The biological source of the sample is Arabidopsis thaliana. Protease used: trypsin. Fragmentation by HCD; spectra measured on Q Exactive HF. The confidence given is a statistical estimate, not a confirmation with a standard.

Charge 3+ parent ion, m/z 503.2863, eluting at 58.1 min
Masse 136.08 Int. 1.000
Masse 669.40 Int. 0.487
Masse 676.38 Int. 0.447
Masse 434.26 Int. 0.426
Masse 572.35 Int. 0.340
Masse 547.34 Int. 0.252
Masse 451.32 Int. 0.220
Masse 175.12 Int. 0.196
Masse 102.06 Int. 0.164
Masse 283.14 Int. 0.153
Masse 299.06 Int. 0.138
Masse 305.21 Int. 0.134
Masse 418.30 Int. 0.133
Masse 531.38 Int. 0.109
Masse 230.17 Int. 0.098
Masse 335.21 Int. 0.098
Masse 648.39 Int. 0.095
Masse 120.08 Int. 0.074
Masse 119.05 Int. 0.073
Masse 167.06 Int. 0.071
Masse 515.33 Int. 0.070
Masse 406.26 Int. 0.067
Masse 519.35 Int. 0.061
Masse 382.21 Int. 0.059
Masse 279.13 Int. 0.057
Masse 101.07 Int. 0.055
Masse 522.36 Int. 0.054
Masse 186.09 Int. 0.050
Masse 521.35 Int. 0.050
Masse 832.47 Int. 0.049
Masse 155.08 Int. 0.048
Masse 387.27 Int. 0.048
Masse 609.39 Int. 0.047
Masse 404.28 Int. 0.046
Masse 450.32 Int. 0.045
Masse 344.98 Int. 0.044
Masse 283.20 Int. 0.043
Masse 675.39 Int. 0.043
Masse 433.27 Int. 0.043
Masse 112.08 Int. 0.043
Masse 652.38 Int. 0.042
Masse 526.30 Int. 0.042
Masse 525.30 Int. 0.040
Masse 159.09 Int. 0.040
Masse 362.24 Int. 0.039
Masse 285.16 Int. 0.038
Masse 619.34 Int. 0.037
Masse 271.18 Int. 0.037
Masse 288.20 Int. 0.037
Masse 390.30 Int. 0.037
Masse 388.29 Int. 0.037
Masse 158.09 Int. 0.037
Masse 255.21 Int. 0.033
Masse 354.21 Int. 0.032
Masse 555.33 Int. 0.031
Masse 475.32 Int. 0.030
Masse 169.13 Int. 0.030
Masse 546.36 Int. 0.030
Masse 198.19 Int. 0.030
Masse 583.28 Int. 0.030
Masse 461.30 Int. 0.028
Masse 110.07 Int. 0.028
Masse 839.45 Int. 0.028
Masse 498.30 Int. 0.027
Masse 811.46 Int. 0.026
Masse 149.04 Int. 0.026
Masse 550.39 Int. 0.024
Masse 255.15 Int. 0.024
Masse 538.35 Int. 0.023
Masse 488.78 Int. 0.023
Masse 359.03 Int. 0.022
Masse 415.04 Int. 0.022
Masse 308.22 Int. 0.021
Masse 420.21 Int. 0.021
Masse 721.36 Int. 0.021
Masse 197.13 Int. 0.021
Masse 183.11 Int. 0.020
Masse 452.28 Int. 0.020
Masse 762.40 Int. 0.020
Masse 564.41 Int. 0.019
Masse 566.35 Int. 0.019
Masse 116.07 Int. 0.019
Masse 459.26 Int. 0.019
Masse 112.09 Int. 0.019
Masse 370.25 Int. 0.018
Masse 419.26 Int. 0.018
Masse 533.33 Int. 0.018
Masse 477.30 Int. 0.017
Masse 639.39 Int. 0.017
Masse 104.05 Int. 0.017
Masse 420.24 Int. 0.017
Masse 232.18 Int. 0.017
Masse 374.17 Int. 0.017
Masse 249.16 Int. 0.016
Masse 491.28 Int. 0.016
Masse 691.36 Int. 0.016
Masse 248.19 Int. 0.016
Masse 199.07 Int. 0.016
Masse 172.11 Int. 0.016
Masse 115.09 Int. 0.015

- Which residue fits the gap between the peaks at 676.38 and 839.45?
  The peaks are 163.07 apart, matching tyrosine (Y) with residue mass 163.06.

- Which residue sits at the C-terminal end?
  R, arginine.

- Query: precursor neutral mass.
  Neutral mass = 3 × (m/z − 1.00728) = 1506.837 Da.

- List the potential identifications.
  (tmtpro)-EIEYPGQVLR (near certain)

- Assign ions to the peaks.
  imm(Q) 101.07, imm(E) 102.06, imm(R-NH3) 112.09, imm(Y) 136.08, int(PG) 155.08, y1-NH3 158.09, y1 175.12, int(GQ) 186.09, y2-NH3 271.18, int(PGQ) 283.14, int(GQV) 285.16, y2 288.20, whole tag 305.21, y6^2+ 335.21, y3-NH3 370.25, int(PGQV) 382.21, y3 387.27, a1 406.26, b1 434.26, y4-NH3 498.30, y4 515.33, a2 519.35, b2 547.34, y5-NH3 555.33, y5 572.35, a3 648.39, y6-NH3 652.38, y6 669.40, b3 676.38, a4 811.46, y7 832.47, b4 839.45

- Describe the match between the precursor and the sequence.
  The computed m/z is 503.2862; the error is therefore +0.3 ppm.

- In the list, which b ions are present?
  b1, b2, b3 and b4.

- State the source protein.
  Oxygen-evolving enhancer protein 2-1, chloroplastic (PSBP1, Q42029), residues 116 to 125 (shared; other genes: 2).

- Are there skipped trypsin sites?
  No missed sites.